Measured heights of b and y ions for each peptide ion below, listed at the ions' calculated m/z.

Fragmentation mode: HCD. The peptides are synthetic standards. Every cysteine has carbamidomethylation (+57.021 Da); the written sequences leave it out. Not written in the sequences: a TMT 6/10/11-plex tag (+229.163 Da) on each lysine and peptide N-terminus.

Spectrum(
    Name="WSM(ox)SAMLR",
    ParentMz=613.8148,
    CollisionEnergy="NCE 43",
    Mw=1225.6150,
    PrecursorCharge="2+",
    ms2=[(175.119, 100, "y1"), (288.203, 9, "y2"), (416.250, 22, "b1"), (419.243, 3, "y3"), (490.281, 27, "y4"), (503.282, 15, "b2"), (577.313, 18, "y5"), (650.317, 3, "b3"), (737.349, 6, "b4"), (808.386, 4, "b5")]
)

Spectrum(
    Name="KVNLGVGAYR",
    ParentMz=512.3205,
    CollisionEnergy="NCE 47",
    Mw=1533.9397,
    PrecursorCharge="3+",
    ms2=[(175.119, 95, "y1"), (294.218, 39, "b1^2+"), (338.182, 8, "y2"), (343.752, 24, "b2^2+"), (400.773, 85, "b3^2+"), (409.219, 9, "y3"), (457.315, 34, "b4^2+"), (466.241, 18, "y4"), (485.826, 100, "b5^2+"), (535.360, 28, "b6^2+"), (563.871, 48, "b7^2+"), (565.309, 10, "y5"), (587.428, 14, "b1"), (599.390, 5, "b8^2+"), (622.331, 31, "y6"), (735.415, 19, "y7"), (800.539, 7, "b3"), (849.458, 17, "y8"), (948.526, 18, "y9"), (970.645, 6, "b5")]
)

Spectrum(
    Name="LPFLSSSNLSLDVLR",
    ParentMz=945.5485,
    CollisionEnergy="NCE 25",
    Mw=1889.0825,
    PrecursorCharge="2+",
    ms2=[(175.119, 8, "y1"), (288.203, 2, "y2"), (343.254, 100, "b1"), (387.271, 24, "y3"), (440.307, 2, "b2"), (502.298, 2, "y4"), (587.375, 5, "b3"), (700.460, 9, "b4"), (702.414, 3, "y6"), (774.425, 22, "y14^2+"), (787.492, 4, "b5"), (815.499, 2, "y7"), (874.524, 1, "b6"), (961.556, 2, "b7"), (1075.599, 2, "b8"), (1103.605, 5, "y10"), (1190.638, 12, "y11"), (1303.722, 5, "y12"), (1450.790, 2, "y13"), (1503.826, 11, "b12"), (1547.843, 66, "y14"), (1602.894, 1, "b13"), (1715.978, 2, "b14")]
)

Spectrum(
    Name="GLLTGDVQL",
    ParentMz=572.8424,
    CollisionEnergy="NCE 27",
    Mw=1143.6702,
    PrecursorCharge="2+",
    ms2=[(132.102, 4, "y1"), (260.160, 21, "y2"), (359.229, 2, "y3"), (400.276, 3, "b2"), (513.360, 18, "b3"), (614.407, 10, "b4"), (671.429, 6, "b5"), (786.456, 100, "b6"), (885.524, 57, "b7"), (1013.583, 7, "b8")]
)